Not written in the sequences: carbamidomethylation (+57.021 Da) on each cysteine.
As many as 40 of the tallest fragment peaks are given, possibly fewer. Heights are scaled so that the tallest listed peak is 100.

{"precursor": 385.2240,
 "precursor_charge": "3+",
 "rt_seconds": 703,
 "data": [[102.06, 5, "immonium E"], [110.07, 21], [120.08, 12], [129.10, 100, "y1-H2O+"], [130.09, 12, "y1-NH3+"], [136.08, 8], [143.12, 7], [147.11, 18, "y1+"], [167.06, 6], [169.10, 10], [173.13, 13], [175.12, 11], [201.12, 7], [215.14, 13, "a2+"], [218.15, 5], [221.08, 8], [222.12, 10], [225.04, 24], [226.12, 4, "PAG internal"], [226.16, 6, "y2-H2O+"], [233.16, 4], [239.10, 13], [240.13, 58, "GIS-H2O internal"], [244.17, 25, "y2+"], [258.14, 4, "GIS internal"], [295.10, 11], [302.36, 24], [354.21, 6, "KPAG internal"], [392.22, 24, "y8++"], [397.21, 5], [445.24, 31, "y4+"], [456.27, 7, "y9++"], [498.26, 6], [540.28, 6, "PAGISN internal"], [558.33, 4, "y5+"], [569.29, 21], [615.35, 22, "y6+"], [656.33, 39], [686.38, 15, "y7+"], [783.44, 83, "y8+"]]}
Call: IEKPAGISNPK
Confidence: 99%
Next best: nothing close
Modifications: none
Calculated monoisotopic mass: 1152.6503 Da
Precursor error: -0.1 ppm
Bonds covered: 8 of 10
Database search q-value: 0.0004
Precursor neutral mass: 1152.650 Da
Order not shown by the fragments: I1-E2, S8-N9
Likely co-fragmented peptide: LSATSYK (2+), giving 201.12: b2+, 397.21: y3+, 498.26: y4+, 569.29: y5+, 656.33: y6+

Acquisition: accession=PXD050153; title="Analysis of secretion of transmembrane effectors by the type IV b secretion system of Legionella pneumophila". The sample was obtained from Legionella pneumophila. Protein digestion was performed with trypsin. Instrument: Q Exactive, HCD.